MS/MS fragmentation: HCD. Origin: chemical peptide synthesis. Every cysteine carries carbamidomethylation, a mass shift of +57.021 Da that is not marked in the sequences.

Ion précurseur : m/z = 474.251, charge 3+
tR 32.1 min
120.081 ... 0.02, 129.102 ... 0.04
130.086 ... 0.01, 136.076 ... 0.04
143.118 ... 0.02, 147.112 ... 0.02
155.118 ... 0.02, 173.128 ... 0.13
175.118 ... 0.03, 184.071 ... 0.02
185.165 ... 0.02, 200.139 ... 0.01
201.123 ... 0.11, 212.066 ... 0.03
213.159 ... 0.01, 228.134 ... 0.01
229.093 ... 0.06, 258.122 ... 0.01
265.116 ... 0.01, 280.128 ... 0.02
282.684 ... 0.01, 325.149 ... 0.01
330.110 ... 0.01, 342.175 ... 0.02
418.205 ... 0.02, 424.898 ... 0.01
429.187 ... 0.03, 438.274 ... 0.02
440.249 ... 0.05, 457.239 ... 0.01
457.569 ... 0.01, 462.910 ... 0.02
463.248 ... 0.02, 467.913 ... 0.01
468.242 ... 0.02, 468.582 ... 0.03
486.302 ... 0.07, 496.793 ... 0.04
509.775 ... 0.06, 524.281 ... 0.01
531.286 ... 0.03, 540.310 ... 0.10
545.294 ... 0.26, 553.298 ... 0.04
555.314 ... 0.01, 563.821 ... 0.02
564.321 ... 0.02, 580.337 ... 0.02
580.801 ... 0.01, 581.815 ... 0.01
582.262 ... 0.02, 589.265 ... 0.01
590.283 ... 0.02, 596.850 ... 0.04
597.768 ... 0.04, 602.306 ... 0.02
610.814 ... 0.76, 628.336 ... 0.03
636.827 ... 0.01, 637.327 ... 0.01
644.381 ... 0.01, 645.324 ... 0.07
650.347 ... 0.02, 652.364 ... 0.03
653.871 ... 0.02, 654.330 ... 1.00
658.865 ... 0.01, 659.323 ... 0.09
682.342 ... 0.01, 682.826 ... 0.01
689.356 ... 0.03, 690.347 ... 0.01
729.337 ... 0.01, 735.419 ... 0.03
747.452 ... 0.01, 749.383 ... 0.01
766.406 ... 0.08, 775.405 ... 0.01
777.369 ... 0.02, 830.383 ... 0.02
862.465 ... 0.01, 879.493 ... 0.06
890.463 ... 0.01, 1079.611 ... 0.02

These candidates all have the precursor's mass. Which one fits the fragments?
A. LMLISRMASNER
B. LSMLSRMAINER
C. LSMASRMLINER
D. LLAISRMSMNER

Chosen: C (LSMASRMLINER). Tally of matched b and y ions: 3 for A, 8 for B, 11 for C and 3 for D.

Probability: 0.99
Fragment matches:
mz,ion
175.118,y1+ +R
418.205,y3+ +NE
531.286,y4+ +I
775.405,y6+ +ML
509.775,y8++ +SR
545.294,y9++ +A
610.814,y10++ +M
654.330,y11++ +S
201.123,b2+ +LS
777.369,b7+
890.463,b8+ +L
602.306,y10-NH3++
645.324,y11-H2O++
173.128,a2+
749.383,a7+
862.465,a8+
468.242,prec-H2O+++
200.139,internal IN-CO
228.134,internal IN